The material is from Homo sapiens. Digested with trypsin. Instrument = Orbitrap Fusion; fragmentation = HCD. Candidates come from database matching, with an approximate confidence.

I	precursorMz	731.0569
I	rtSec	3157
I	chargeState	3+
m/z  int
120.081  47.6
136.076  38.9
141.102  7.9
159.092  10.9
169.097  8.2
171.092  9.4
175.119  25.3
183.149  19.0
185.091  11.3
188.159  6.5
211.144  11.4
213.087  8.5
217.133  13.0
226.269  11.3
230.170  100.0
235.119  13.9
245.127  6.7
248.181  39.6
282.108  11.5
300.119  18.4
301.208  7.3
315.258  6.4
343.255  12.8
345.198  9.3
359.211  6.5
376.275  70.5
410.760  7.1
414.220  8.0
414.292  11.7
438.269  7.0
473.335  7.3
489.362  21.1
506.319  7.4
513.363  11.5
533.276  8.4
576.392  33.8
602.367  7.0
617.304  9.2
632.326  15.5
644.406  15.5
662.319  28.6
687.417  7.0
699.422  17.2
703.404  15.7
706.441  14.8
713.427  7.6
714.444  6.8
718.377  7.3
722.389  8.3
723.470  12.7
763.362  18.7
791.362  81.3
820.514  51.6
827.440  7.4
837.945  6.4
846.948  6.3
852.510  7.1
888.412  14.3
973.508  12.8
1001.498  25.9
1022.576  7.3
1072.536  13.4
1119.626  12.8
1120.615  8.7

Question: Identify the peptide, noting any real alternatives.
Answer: [TMT6plex]-ESSEEPLAPSDPFSLK[TMT6plex] (99%)

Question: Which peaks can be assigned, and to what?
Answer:
376.275 → y1
489.362 → y2
576.392 → y3
820.514 → y5
410.760 → y5 2+
1022.576 → y7
1119.626 → y8
359.211 → b1
533.276 → b3
662.319 → b4
791.362 → b5
888.412 → b6
1001.498 → b7
1072.536 → b8
763.362 → a5
973.508 → a7
141.102 → internal AP-CO
169.097 → internal AP
183.149 → internal PL-CO
185.091 → internal PS
211.144 → internal PL
213.087 → internal DP
217.133 → internal PF-CO
245.127 → internal PF
282.108 → internal PSD-H2O
300.119 → internal PSD
120.081 → immonium F
230.170 → tag ion

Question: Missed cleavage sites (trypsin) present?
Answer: No missed sites.

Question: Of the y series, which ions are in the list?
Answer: y1, y2, y3, y5, y7 and y8.

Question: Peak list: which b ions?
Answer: b1, b3, b4, b5, b6, b7 and b8.